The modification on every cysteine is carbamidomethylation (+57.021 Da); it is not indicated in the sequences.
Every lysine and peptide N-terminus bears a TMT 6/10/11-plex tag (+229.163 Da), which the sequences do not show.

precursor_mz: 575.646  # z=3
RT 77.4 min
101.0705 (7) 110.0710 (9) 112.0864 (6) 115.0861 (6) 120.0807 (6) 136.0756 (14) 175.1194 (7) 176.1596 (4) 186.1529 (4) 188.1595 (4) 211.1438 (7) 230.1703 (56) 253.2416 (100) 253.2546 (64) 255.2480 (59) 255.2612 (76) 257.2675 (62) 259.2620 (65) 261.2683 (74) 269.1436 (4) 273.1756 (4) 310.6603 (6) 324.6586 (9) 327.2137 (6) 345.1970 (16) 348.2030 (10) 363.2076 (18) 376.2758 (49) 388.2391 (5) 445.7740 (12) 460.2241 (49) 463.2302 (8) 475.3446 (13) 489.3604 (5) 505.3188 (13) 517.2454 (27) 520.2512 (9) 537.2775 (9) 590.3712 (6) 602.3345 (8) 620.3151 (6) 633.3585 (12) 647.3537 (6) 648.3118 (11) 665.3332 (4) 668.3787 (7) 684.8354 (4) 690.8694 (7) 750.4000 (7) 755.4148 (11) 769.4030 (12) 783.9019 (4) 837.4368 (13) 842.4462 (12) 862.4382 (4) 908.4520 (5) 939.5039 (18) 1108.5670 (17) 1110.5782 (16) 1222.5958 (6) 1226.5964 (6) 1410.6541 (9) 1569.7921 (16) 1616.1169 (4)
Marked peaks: 112.09 = R-17 immonium | 136.08 = Y immonium | 230.17 = whole tag | 327.21 = int GIR | 345.20 = b1 | 376.28 = y1 | 460.22 = b2 | 505.32 = y2 | 517.25 = b3 | 633.36 = y9^2+ | 668.38 = y3 | 690.87 = y10^2+ | 755.41 = y4 | 769.40 = b5-17 | 842.45 = y5 | 939.50 = y6
Best candidate: DN(deam)GIRPSSYEK (confidence 99%)
Modified residues: deamidation on N2
Formula: C69[13C]8H123N17[15N]2O25
Calculated monoisotopic mass: 1723.9147 Da
Explained intensity: 28%
Bonds covered: 9 of 10
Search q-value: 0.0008
Organism: Mytilus galloprovincialis

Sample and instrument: This sample is of Mytilus galloprovincialis origin. Recorded for this sample: material: oocytes; multiplexed conditions: seawater control, DMSO 1.5 M, ethylene glycol 1.5 M, each cryoprotectant with flash freezing or monitored slow freezing; fraction: 2. enzyme=trypsin. Acquisition was done on LTQ Orbitrap Elite.